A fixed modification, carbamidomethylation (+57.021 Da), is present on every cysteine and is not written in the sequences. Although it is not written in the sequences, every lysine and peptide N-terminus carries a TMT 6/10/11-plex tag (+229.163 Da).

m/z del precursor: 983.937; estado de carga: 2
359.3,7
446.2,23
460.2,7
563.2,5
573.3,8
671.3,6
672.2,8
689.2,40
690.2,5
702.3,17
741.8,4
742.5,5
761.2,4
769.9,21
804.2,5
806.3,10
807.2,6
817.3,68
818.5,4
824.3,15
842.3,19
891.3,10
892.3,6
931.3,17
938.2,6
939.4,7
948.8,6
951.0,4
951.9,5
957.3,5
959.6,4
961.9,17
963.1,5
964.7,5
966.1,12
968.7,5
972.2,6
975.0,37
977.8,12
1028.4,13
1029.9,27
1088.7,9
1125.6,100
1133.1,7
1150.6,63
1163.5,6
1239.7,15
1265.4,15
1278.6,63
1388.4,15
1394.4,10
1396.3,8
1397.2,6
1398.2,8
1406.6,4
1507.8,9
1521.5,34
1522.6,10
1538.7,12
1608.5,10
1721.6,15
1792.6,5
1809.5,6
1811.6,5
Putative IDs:
1) ETIEDCWDQDAEAR - 0.99
Mods: only the fixed ones | Elemental formula: C78[13C]4H124N21[15N]O32S | Share of listed intensity explained: 53% | Source protein: Bone morphogenetic protein receptor type-2 (Bmpr2, O35607) | Species: Mus musculus
Peak assignments: 359.3 [b1] | 446.2 [y4] | 460.2 [b2] | 573.3 [b3] | 671.3 [y6-H2O] | 672.2 [y6-NH3] | 689.2 [y6] | 690.2 [y6 isotope] | 702.3 [b4] | 804.2 [y7] | 817.3 [b5] | 818.5 [b5 isotope] | 972.2 [y8-H2O] | 975.0 [precursor-H2O++] | 1150.6 [y9] | 1163.5 [b7] | 1265.4 [y10] | 1278.6 [b8] | 1388.4 [b9-H2O] | 1394.4 [y11] | 1406.6 [b9] | 1521.5 [b10] | 1522.6 [b10 isotope] | 1608.5 [y13] | 1721.6 [b12] | 1792.6 [b13]

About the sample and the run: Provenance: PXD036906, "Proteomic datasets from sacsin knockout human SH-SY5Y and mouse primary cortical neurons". Sampled organism(s): Mus musculus. Protein cleavage by trypsin. Spectra were acquired by CID fragmentation. Fragment masses are of low resolution, good to about 0.5 m/z.